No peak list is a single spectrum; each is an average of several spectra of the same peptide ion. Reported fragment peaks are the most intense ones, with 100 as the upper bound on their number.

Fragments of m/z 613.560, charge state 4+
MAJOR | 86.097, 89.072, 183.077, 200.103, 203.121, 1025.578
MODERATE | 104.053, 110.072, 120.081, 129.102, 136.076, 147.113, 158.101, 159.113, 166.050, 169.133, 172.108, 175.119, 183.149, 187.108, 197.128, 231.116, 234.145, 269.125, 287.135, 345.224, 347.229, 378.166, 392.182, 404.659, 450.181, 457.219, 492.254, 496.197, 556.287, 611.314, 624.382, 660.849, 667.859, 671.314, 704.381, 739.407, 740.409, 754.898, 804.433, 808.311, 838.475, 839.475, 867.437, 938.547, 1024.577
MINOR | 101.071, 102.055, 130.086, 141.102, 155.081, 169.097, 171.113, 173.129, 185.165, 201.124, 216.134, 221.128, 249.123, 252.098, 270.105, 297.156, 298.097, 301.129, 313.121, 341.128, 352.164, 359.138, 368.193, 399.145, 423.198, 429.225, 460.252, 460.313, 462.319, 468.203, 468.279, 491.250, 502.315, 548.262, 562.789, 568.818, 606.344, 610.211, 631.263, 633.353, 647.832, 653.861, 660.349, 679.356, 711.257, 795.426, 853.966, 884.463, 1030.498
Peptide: TFAHVDPVKEPIPVIPTC[Carbamidomethyl]HYM
Probability: 99%
Modified residues: carbamidomethylation on C18
Molecular formula: C113H171N27O30S2
Calculated mass: 2450.2127 Da
Intensity explained: 30%
Bonds covered: 13 of 20
Protein: Succinate dehydrogenase flavoprotein subunit (sdhA, P0AC41)
Protein positions: 336-356
Taxon: Escherichia coli
Peaks accounted for: 86.097 is imm. L/I, 102.055 is imm. E, 104.053 is imm. M, 110.072 is imm. H, 120.081 is imm. F, 136.076 is imm. Y, 221.128 is a2, 249.123 is b2, 313.121 is y2, 341.128 is int PTC[Carbamidomethyl]-H2O, 352.164 is int HVD, 359.138 is int PTC[Carbamidomethyl], 399.145 is int TC[Carbamidomethyl]H, 404.659 is y6²⁺, 423.198 is int AHVD, 429.225 is a4, 450.181 is y3, 457.219 is b4, 468.279 is int KEPI, 496.197 is int PTC[Carbamidomethyl]H, 556.287 is b5, 562.789 is b10²⁺, 610.211 is y4, 611.314 is b11²⁺, 667.859 is b12²⁺, 671.314 is b6, 711.257 is y5, 808.311 is y6, 867.437 is b8

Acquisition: Taxon: Escherichia coli. Fragmented using HCD.